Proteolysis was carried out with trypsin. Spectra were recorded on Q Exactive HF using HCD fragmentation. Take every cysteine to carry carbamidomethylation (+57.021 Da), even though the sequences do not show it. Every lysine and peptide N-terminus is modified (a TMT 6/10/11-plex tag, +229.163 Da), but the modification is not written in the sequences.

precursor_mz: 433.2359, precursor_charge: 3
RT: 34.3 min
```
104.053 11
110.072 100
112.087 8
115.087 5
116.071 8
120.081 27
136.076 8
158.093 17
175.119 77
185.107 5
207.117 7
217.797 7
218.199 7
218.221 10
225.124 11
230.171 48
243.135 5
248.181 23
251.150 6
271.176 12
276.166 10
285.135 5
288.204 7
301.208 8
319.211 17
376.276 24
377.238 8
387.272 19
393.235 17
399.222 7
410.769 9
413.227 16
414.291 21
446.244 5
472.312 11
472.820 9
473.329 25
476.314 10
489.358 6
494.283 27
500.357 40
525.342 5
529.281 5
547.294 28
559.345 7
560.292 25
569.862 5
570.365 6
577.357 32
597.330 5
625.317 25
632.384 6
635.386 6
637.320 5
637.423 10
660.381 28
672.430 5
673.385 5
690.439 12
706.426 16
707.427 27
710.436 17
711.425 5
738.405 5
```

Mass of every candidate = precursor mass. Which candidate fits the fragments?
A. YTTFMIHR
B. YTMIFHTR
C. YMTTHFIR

Answer: B

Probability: 0.99
Peak identities:
| m/z | ion |
|---|---|
| 175.119 | y(1) |
| 276.166 | y(2) |
| 413.227 | y(3) |
| 207.117 | y(3)++ |
| 560.292 | y(4) |
| 673.385 | y(5) |
| 393.235 | b(1) |
| 494.283 | b(2) |
| 625.317 | b(3) |
| 738.405 | b(4) |
| 158.093 | y(1)-NH3 |
| 597.330 | a(3) |
| 104.053 | immonium M |
| 110.072 | immonium H |
| 112.087 | immonium R-NH3 |
| 120.081 | immonium F |
| 136.076 | immonium Y |
| 230.171 | intact tag |